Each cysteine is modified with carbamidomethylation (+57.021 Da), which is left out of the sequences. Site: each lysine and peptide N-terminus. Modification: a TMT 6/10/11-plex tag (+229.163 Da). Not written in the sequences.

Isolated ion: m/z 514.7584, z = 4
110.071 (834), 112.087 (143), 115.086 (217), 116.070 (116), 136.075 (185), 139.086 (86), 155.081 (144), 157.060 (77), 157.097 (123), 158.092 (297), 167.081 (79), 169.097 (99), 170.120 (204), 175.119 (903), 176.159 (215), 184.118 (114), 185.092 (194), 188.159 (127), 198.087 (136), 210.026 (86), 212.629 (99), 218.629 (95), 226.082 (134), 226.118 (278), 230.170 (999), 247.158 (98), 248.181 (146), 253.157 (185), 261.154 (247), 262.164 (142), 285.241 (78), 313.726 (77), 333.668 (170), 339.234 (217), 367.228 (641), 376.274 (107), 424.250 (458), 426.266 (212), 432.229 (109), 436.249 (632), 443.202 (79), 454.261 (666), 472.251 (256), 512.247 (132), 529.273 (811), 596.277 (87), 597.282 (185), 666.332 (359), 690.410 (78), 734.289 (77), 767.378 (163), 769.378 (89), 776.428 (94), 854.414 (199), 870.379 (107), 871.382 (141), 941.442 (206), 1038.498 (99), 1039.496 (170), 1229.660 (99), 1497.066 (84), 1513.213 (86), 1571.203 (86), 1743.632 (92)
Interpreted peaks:
- y(1), 175.12
- y(4), 472.25
- y(5), 529.27
- y(6), 666.33
- y(6)^2+, 333.67
- y(7), 767.38
- y(8), 854.41
- y(9), 941.44
- y(10), 1038.50
- b(1), 367.23
- b(1)^2+, 184.12
- b(2), 454.26
- b(5), 776.43
- y(1)-17, 158.09
- y(5)-17, 512.25
- b(2)-18, 436.25
- b(2)-18^2+, 218.63
- a(1), 339.23
- a(2), 426.27
- GP internal, 155.08
- SP-28 internal, 157.10
- SP-18 internal, 167.08
- PA internal, 169.10
- SP internal, 185.09
- PQ internal, 226.12
- Imm-H, 110.07
- Imm-R-17, 112.09
- tag ion, 230.17
Best candidate: HSPPQQNPSSTHGPAER
Certainty: 99%
Not ruled out: -
Theoretical neutral mass: 2055.0085 Da
Mass error: -1.9 ppm
Explained intensity: 66%
Bonds covered: 11 of 16
Protein's organism: Homo sapiens
Measured neutral mass: 2055.004 Da
Stretches of unproven order: P3-Q5, Q6-N7, P14-E16

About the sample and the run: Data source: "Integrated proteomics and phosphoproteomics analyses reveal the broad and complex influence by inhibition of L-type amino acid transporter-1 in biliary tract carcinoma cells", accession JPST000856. Species of origin: Homo sapiens. Sample details: strain: KKU-213; material: biliary tract cancer cells; extract: whole proteome. Digestion of the proteins employed trypsin. The instrument used was Q Exactive.